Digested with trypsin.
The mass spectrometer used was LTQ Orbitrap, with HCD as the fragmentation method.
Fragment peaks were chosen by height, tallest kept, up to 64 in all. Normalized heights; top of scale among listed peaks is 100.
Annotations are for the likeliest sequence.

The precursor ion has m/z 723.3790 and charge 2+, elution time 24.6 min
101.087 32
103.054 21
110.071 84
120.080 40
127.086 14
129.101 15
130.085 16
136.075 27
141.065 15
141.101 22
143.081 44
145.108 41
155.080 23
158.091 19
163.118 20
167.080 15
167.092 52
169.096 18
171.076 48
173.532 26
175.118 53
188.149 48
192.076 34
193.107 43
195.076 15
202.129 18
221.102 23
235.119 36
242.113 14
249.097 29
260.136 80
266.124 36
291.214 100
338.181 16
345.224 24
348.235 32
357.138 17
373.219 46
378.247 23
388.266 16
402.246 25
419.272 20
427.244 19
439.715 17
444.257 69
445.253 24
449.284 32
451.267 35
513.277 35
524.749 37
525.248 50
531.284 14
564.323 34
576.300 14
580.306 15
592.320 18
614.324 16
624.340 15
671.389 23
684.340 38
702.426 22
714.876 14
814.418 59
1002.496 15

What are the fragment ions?
y1 +R	175.118
y2 +Y	338.181
y3 +L	451.267
y4 +E	580.306
y6 +PH	814.418
y8 +ST	1002.496
b1 +(itraq4)-D	260.136
b2 +I	373.219
b3 +A	444.257
b4 +S	531.284
y1-NH3	158.091
b4-H2O	513.277
b5-H2O	614.324
a2	345.224
immonium H	110.071
immonium Y	136.075
whole tag	145.108

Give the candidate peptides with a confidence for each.
(itraq4)-DIASTPHELYR - 99%

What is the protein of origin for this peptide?
Collagen alpha-2(VI) chain (COL6A2, P12110), residues 203 to 213.

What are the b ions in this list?
b1, b2, b3 and b4.

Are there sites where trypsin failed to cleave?
The peptide contains none.

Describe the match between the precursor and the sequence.
m/z (calc) = 723.3789; error = +0.2 ppm.